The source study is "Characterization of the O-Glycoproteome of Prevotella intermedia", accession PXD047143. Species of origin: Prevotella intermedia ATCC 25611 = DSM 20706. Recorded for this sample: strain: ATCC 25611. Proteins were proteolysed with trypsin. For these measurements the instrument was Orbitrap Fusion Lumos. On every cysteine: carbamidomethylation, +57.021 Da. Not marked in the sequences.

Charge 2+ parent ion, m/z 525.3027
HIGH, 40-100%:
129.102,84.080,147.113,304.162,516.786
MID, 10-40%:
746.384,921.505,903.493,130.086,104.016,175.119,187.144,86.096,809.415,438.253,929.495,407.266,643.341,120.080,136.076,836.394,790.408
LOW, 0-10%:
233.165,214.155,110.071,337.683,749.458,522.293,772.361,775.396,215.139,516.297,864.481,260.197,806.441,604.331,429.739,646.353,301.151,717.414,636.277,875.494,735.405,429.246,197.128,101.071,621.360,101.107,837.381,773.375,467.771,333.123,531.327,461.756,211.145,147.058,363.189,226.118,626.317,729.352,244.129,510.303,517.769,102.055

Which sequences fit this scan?
KGDKVDFLK [almost certain, 99%]

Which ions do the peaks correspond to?
  147.113 y(1)
  260.197 y(2)
  407.266 y(3)
  522.293 y(4)
  621.360 y(5)
  749.458 y(6)
  864.481 y(7)
  921.505 y(8)
  301.151 b(3)
  429.246 b(4)
  643.341 b(6)
  790.408 b(7)
  903.493 b(8)
  129.102 y(1)-H2O
  130.086 y(1)-NH3
  604.331 y(5)-NH3
  510.303 b(5)-H2O
  626.317 b(6)-NH3
  101.107 a(1)
  875.494 a(8)
  516.297 precursor-H2O 2+
  516.786 precursor-NH3 2+
  84.080 imm K-NH3
  86.096 imm L/I
  120.080 imm F

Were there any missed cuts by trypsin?
Missed after K1 and K4; count 2.

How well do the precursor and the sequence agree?
Computed m/z 525.3031, giving -0.8 ppm error.

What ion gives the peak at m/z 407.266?
m/z 407.266 corresponds to y(3), i.e. the last 3 residues (FLK), charge 1+.

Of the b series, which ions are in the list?
b3, b4, b6, b7 and b8.